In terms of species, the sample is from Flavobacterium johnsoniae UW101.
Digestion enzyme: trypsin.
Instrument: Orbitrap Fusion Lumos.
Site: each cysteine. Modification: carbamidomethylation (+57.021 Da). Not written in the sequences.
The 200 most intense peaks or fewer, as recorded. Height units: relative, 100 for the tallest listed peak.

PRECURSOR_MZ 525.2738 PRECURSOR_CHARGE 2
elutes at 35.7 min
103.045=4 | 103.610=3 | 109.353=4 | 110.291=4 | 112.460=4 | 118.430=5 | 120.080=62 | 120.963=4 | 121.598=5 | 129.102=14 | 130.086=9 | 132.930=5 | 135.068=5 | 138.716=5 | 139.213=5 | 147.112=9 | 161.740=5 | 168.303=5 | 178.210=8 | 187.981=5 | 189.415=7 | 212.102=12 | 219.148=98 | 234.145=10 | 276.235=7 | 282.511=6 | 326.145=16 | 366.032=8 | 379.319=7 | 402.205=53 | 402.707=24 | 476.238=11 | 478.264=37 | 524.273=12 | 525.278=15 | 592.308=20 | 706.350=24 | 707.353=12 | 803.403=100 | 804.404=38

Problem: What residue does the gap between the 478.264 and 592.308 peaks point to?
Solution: Gap 114.044: asparagine (N), residue mass 114.043.

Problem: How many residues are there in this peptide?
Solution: A total of 9 residues.

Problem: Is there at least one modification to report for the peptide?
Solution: No, nothing to report.

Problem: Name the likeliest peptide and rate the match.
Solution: {"VFPNNPFSK": 0.99}

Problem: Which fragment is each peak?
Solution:
ion	m/z
y7	803.403
a2	219.148
F immonium	120.080
y7^2	402.205
y7 isotope	804.404
y4	478.264
y6	706.350
y7^2 isotope	402.707
y5	592.308
int PNN	326.145
y1-H2O	129.102
y6 isotope	707.353
int PN	212.102
y2	234.145
y1-NH3	130.086
y1	147.112